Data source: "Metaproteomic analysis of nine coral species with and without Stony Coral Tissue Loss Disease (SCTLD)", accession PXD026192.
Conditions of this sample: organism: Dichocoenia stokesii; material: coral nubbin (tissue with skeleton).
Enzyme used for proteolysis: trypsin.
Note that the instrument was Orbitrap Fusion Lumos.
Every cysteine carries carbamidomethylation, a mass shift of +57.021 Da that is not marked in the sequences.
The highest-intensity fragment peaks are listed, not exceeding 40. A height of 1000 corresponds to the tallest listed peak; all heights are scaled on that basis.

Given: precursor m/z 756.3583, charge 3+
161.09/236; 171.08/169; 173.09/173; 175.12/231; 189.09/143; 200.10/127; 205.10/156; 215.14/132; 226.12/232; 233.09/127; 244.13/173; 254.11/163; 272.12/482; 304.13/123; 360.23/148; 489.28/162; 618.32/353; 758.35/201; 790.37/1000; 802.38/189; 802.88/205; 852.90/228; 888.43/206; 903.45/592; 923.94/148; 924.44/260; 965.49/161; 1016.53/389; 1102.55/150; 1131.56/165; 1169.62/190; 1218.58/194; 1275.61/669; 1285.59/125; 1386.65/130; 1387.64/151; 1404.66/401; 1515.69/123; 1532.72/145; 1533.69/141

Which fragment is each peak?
{"y3 +RGK": 360.23, "y4 +E": 489.28, "y5 +E": 618.32, "y7 +GD": 790.37, "y8 +L": 903.45, "y9 +L": 1016.53, "y10 +D": 1131.56, "y11 +S": 1218.58, "y12 +G": 1275.61, "y13 +E": 1404.66, "y14 +Q": 1532.72, "y15 2+ +A": 802.38, "y16 2+ +T": 852.90, "y18 2+ +AA": 923.94, "b2 +TS": 189.09, "y13-H2O": 1386.65, "y13-NH3": 1387.64, "y14-NH3": 1515.69, "y14-NH3 2+": 758.35, "b2-H2O": 171.08, "b3-H2O": 272.12, "a2": 161.09, "internal AT": 173.09, "internal AQ": 200.10, "internal TM-CO": 205.10, "internal AAT-H2O": 226.12, "internal TM": 233.09, "internal AAT": 244.13, "internal TMA": 304.13, "y15 2+ iso1": 802.88, "y18 2+ iso1": 924.44}

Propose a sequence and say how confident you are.
TSTMAATAQEGSDLLGDEERGK 90%

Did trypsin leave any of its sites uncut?
Missed cleavage count: 1; located after R20.

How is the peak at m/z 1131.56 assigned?
m/z 1131.56 is assigned as y10, that is, the last 10 residues (DLLGDEERGK), charge 1+.